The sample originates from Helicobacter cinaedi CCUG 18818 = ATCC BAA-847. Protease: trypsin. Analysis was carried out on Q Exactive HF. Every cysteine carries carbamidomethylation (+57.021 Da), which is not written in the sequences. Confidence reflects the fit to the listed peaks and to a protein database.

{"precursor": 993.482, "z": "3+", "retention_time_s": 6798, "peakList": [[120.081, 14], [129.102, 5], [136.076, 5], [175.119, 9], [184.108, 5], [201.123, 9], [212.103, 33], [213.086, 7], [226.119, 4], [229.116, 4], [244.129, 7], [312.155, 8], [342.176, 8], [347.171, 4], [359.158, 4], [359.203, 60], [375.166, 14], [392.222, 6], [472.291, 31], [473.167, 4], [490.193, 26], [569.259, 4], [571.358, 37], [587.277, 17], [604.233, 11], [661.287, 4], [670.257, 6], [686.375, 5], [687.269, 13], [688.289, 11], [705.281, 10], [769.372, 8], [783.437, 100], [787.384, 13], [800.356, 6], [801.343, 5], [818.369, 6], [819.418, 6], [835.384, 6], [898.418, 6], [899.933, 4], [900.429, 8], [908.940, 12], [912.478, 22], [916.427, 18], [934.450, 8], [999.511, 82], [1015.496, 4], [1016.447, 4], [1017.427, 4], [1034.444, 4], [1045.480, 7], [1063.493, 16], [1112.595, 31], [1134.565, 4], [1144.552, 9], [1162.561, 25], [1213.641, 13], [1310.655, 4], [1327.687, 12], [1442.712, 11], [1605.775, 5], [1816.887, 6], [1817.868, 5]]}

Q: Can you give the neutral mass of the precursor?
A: 2977.424 Da, found by subtracting 1.00728 from the m/z and multiplying the difference by 3.

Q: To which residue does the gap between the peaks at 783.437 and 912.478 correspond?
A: The spacing comes out at 129.041. That corresponds to glutamate (E), residue mass 129.043.

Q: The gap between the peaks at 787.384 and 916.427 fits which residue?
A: Peak-to-peak difference 129.043; matches glutamate (E), residue mass 129.043.

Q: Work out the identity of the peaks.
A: 175.119 -> y1 | 359.203 -> y3 | 472.291 -> y4 | 571.358 -> y5 | 783.437 -> y7 | 392.222 -> y7++ | 912.478 -> y8 | 999.511 -> y9 | 1112.595 -> y10 | 1213.641 -> y11 | 1327.687 -> y12 | 1442.712 -> y13 | 1605.775 -> y14 | 1816.887 -> y16 | 908.940 -> y16++ | 229.116 -> b2 | 787.384 -> b7 | 916.427 -> b8 | 1063.493 -> b9 | 1162.561 -> b10 | 342.176 -> y3-NH3 | 1310.655 -> y12-NH3 | 899.933 -> y16-H2O++ | 900.429 -> y16-NH3++ | 569.259 -> b5-H2O | 769.372 -> b7-H2O | 898.418 -> b8-H2O | 1045.480 -> b9-H2O | 1144.552 -> b10-H2O | 201.123 -> a2 | 1134.565 -> a10 | 184.108 -> PN-CO internal | 212.103 -> PN internal | 213.086 -> PD internal | 244.129 -> DK internal | 312.155 -> PDV internal | 359.158 -> DKD internal | 375.166 -> PNY internal | 490.193 -> PNYD internal | 604.233 -> PNYDN internal | 705.281 -> PNYDNT internal | 120.081 -> imm(F) | 136.076 -> imm(Y)

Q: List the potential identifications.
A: DIDKDTVEFVPNYDNTLSEPDVLPSR - almost certain, 99%